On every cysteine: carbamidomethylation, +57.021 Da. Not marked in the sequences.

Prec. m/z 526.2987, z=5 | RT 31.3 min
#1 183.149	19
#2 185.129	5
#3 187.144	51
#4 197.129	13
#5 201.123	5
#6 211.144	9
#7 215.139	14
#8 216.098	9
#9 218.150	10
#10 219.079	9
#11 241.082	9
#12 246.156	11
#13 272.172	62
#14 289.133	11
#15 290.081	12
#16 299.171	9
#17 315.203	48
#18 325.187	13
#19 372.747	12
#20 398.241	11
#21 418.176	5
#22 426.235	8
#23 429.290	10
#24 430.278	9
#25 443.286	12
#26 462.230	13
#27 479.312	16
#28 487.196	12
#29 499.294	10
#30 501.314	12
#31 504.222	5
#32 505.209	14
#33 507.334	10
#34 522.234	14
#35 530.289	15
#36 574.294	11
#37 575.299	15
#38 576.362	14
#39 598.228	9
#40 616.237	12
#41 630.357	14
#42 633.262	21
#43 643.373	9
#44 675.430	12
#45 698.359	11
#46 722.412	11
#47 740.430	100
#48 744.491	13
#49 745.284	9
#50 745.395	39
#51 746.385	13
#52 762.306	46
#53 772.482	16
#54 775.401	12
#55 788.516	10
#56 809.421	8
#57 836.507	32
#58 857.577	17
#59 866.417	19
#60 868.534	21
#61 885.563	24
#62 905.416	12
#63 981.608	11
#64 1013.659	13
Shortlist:
  KCESQELPPRKPPVIKPINTPAK (confidence 0.99)
Modifications: only the fixed ones; Chemical formula: C117H199N33O33S; Precursor mass error: -2.2 ppm; Explained intensity: 41%; Bond coverage: 12 of 22; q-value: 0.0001; Protein match: Flagellum targeting protein kharon1 (LMXM_36_5850, E9AU20); Species: Leishmania mexicana; Neutral mass: 2626.457 Da; Stretches of unproven order: K1-C2, L7-V14, N19-T20, A22-K23
Fragment ions: 201.123 [y2-NH3]; 218.150 [y2]; 289.133 [b2]; 315.203 [y3]; 325.187 [int(PIN)]; 398.241 [y4-H2O]; 418.176 [b3]; 426.235 [int(PINT)]; 479.312 [int(PPRK)]; 487.196 [b4-H2O]; 505.209 [b4]; 530.289 [y5]; 576.362 [int(PPRKP)]; 616.237 [b5-NH3]; 633.262 [b5]; 643.373 [y6]; 675.430 [int(PRKPPV)]; 722.412 [y7-H2O]; 740.430 [y7]; 745.284 [b6-NH3]; 762.306 [b6]; 868.534 [y8]; 981.608 [y9]

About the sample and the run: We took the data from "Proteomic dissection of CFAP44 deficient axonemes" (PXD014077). Material from Leishmania mexicana MHOM/GT/2001/U1103 was analysed. The study asks how loss of the axonemal protein CFAP44 changes the protein composition of the Leishmania mexicana flagellar axoneme. Flagellar skeletons were purified from CFAP44 knockout promastigotes and the parental Cas9 T7 line and compared by label-free quantitative proteomics. Protease used: trypsin. Acquisition details: instrument Q Exactive, fragmentation HCD.